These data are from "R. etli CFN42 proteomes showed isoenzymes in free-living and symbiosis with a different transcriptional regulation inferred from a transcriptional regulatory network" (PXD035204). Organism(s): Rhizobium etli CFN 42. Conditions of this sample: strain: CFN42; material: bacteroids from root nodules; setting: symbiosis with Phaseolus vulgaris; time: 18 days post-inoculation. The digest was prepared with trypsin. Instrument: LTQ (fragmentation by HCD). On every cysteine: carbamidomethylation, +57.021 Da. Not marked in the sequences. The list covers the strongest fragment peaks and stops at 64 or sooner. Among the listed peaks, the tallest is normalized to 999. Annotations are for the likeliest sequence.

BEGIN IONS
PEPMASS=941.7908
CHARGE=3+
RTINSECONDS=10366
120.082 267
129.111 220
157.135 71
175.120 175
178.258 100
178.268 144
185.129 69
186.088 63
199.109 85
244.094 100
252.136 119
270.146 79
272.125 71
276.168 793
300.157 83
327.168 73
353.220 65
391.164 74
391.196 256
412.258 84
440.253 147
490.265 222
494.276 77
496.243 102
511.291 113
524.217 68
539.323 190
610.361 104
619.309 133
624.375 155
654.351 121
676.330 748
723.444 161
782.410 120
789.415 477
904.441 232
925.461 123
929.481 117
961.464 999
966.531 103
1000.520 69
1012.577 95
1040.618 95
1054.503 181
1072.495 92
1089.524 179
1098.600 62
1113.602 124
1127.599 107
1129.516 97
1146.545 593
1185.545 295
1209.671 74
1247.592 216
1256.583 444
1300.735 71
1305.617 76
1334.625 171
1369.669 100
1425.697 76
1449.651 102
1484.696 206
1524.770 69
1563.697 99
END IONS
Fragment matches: y1+ +R 175.120, y2+ +T 276.168, y3+ +D 391.196, y4+ +V 490.265, y5+ +E 619.309, y6+ +G 676.330, y7+ +L 789.415, y8+ +D 904.441, y9+ +G 961.464, y10+ +Q 1089.524, y11+ +G 1146.545, y12+ +T 1247.592, y13+ +S 1334.625, y14+ +D 1449.651, y15+ +N 1563.697, y22++ 1185.545, b2+ +IA 185.129, b6+ 511.291, b7+ +L 624.375, b8+ +V 723.444, b10+ +DQ 966.531, b11+ +F 1113.602, y10-NH3+ 1072.495, y11-NH3+ 1129.516, a2+ 157.135, int GQ 186.088, int PT 199.109, int DQ 244.094, int APT-H2O 252.136, int APT 270.146, int PTAG 327.168, int DQF 391.164, int PTAGL 440.253, int FFND 524.217, int PTAGLV 539.323, imm(F) 120.082
Peptide call: IAPTAGLVDQFFNDSTGQGDLGEVDTR
Probability: 99%
Other contenders: nothing close
Modified residues: none | Calculated monoisotopic mass: 2822.3359 Da | Share of listed intensity explained: 71% | Cleavages seen: 22 of 26 | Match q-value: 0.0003 | Protein: Hypothetical conserved protein (RHE_CH00462, Q2KD03) | Location: 190-216 | Species: Rhizobium etli | Stretches of unproven order: I1-A2, P3-A5, D9-Q10
Another precursor seems to contribute: ELGVDIAMECTGIFTAR/2 at m/z 941.96, with b3+ 300.157, y4+ 494.276, y8+ 925.461, y9+ 1054.503, y11+ 1256.583, y12+ 1369.669, y13+ 1484.696